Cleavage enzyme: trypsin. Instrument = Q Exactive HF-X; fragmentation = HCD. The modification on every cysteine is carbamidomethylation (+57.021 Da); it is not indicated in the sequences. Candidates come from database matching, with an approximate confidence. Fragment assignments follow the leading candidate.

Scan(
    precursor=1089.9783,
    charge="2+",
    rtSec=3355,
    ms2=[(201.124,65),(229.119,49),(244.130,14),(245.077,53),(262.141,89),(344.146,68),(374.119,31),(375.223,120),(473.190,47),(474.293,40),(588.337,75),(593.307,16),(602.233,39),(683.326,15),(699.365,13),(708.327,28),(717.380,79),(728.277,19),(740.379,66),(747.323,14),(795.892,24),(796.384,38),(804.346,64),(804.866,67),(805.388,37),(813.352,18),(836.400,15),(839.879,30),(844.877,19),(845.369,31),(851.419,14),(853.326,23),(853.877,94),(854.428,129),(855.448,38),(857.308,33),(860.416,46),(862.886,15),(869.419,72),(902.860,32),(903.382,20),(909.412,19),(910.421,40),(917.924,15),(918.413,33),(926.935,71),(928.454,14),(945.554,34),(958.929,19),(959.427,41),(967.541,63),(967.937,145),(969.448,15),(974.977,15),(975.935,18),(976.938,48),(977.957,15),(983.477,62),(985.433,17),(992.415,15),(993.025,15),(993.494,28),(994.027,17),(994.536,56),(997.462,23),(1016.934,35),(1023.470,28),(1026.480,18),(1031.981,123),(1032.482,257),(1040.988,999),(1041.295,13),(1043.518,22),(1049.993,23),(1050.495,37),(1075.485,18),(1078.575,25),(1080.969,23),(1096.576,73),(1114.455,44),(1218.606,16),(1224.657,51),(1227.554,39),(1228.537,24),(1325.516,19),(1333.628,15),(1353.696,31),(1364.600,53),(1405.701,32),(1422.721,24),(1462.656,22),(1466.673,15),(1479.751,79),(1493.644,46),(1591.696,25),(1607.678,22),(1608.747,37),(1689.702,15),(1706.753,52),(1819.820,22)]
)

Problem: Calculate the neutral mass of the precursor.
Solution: (m/z − 1.00728) × 2 = 2177.942 Da.

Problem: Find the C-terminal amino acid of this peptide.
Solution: Residue: lysine (K).

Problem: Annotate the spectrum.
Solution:
262.141  y2 +DK
375.223  y3 +L
474.293  y4 +V
588.337  y5 +N
717.380  y6 +E
854.428  y7 +H
1096.576  y9 +EL
1224.657  y10 +K
1353.696  y11 +E
1706.753  y14 +EGS(ph)
853.877  y14++
918.413  y15++ +E
975.935  y16++ +D
1032.482  y17++ +L
229.119  b2 +DL
344.146  b3 +D
473.190  b4 +E
602.233  b5 +E
1325.516  b11
853.326  b14++ +HEN
902.860  b15++ +V
959.427  b16++ +L
1016.934  b17++ +D
244.130  y2-H2O
699.365  y6-H2O
1422.721  y12-H3PO4
1479.751  y13-H3PO4
740.379  y13-H3PO4++
844.877  y14-H2O++
845.369  y14-NH3++
869.419  y15-H3PO4++
909.412  y15-H2O++
926.935  y16-H3PO4++
983.477  y17-H3PO4++
1023.470  y17-H2O++
728.277  b7-H3PO4
857.308  b8-H3PO4
1114.455  b10-H3PO4
1227.554  b11-H3PO4
1364.600  b12-H3PO4
1493.644  b13-H3PO4
747.323  b13-H3PO4++
1607.678  b14-H3PO4
804.346  b14-H3PO4++
1819.820  b16-H3PO4
910.421  b16-H3PO4++
967.937  b17-H3PO4++
201.124  a2
1040.988  parent-H3PO4++
1080.969  parent-H2O++
245.077  int. DE
374.119  int. DEE

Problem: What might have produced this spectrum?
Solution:
  DLDEEGS(ph)EKELHENVLDK (0.99)